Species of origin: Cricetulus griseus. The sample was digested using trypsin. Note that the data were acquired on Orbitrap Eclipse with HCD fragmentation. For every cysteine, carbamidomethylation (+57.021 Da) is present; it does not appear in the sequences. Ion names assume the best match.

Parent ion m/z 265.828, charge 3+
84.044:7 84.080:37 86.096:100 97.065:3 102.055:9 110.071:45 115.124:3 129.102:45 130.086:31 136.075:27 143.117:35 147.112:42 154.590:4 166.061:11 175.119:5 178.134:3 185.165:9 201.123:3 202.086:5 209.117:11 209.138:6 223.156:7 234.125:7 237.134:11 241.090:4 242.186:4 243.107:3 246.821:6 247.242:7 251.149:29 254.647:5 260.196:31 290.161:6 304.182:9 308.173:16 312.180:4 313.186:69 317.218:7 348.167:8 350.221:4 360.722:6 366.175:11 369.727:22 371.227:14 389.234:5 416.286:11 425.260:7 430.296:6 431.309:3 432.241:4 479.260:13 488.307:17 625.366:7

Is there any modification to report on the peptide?
No, none.

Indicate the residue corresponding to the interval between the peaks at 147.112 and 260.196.
The interval measures 113.084 and matches leucine or isoleucine (L/I), residue mass 113.084.

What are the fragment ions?
147.112 [y1 +K], 260.196 [y2 +L], 389.234 [y3 +E], 488.307 [y4 +V], 625.366 [y5 +H], 313.186 [y5²⁺], 369.727 [y6²⁺ +L], 246.821 [y6³⁺], 308.173 [b3 +GLH], 154.590 [b3²⁺], 129.102 [y1-H2O], 130.086 [y1-NH3], 242.186 [y2-H2O], 371.227 [y3-H2O], 304.182 [y5-H2O²⁺], 360.722 [y6-H2O²⁺], 290.161 [b3-H2O], 143.117 [a2], 209.138 [HV-CO internal], 223.156 [LH-CO internal], 237.134 [HV internal], 251.149 [LH internal], 348.167 [HVE-H2O internal], 350.221 [LHV internal], 366.175 [HVE internal], 479.260 [LHVE internal], 84.044 [imm. E-H2O], 84.080 [imm. K-NH3], 86.096 [imm. L/I], 102.055 [imm. E], 110.071 [imm. H]

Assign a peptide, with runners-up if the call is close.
{"GLHVELK": "99%"}